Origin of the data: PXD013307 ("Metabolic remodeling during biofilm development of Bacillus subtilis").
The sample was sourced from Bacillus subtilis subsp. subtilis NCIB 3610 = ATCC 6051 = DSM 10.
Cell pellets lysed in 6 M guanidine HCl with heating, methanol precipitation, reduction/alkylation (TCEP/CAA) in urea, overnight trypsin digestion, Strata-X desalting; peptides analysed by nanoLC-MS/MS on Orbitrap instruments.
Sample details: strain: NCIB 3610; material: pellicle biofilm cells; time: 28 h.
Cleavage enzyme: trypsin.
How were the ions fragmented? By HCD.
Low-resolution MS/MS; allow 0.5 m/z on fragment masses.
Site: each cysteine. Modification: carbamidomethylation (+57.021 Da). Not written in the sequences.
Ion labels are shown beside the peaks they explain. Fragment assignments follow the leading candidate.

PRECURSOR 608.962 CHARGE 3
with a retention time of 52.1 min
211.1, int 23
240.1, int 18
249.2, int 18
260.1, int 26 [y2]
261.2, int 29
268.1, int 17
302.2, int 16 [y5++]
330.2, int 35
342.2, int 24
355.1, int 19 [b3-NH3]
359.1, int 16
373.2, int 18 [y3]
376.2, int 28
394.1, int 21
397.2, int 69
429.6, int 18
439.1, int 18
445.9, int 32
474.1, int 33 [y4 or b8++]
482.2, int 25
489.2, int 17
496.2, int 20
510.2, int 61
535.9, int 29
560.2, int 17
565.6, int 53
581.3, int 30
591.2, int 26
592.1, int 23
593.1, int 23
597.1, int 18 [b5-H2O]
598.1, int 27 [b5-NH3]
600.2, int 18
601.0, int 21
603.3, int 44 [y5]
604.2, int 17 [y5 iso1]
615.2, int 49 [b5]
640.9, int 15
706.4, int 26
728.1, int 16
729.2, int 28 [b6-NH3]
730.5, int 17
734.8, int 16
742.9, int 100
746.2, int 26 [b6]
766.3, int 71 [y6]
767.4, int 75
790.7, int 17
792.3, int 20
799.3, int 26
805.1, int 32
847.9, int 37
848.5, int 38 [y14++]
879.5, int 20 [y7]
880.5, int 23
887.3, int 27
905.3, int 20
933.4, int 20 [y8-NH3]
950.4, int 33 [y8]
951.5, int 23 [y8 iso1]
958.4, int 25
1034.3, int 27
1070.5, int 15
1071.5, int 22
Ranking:
* QQDENMEALYETIIK - 99%
Modified residues: none | Cleavages seen: 9 of 14 | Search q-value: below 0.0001 | From protein: Large ribosomal subunit assembly factor BipA (bipA, O07631) | Protein's organism: Bacillus subtilis | Precursor neutral mass: 1823.864 Da | Residues whose order the peaks leave open: Q2-N5, E11-T12, I14-K15